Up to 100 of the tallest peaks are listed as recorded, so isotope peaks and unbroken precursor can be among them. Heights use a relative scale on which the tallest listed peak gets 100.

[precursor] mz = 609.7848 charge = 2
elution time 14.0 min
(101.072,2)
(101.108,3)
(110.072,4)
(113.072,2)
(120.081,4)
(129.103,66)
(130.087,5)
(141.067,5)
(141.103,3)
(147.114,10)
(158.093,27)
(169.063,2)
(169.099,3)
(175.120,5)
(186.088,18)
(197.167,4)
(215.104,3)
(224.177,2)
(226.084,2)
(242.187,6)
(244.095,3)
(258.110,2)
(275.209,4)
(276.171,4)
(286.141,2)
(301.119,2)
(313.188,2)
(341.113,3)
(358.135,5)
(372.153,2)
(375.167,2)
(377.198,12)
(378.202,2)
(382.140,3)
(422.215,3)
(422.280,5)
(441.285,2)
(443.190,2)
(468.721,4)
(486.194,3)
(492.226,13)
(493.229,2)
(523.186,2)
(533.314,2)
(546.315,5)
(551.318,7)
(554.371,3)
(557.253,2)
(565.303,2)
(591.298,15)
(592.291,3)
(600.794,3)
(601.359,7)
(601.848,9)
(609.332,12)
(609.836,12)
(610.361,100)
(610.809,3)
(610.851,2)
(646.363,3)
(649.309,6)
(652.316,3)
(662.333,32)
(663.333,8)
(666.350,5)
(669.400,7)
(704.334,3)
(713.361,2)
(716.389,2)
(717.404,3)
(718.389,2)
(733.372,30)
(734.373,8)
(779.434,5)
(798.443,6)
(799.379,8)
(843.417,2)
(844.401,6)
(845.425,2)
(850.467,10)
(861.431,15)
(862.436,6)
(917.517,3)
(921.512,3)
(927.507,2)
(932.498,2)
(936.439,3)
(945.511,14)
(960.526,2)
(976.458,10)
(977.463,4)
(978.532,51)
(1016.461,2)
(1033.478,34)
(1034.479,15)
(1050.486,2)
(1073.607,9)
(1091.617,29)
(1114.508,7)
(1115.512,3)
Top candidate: NAGDQAAVDAMR [0.99]
Molecular formula: C47H79N17O19S; Mass error: +7.5 ppm; Share of listed intensity explained: 36%; Backbone bonds with an ion: 9 of 11; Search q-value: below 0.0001; Precursor neutral mass: 1217.555 Da
Annotation:
mz,ion
175.120,y1 +R
377.198,y3 +AM
492.226,y4 +D
591.298,y5 +V
662.333,y6 +A
733.372,y7 +A
861.431,y8 +Q
976.458,y9 +D
1033.478,y10 +G
186.088,b2 +NA
358.135,b4 +GD
486.194,b5 +Q
843.417,y8-H2O
844.401,y8-NH3
422.215,y8-H2O++
1016.461,y10-NH3
169.063,b2-NH3
226.084,b3-NH3
341.113,b4-NH3
158.093,a2
244.095,int AGD
286.141,int AVD
372.153,int AGDQ
101.072,Imm-Q
378.202,y3 iso1
493.229,y4 iso1
663.333,y6 iso1
734.373,y7 iso1
862.436,y8 iso1
977.463,y9 iso1
1034.479,y10 iso1

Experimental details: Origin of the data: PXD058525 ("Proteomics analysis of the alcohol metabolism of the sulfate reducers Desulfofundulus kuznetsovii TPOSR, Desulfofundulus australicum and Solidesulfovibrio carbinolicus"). Conditions of this sample: material: cells; genotype: wild type; treatment: electron donor: ethanol; dose: 20 mM; medium: sulfate basal medium with cobalt and vitamin B12; time: mid-exponential phase. Digestion of the proteins employed trypsin. Peptides were fragmented with HCD and the spectra were recorded on Orbitrap Exploris 480.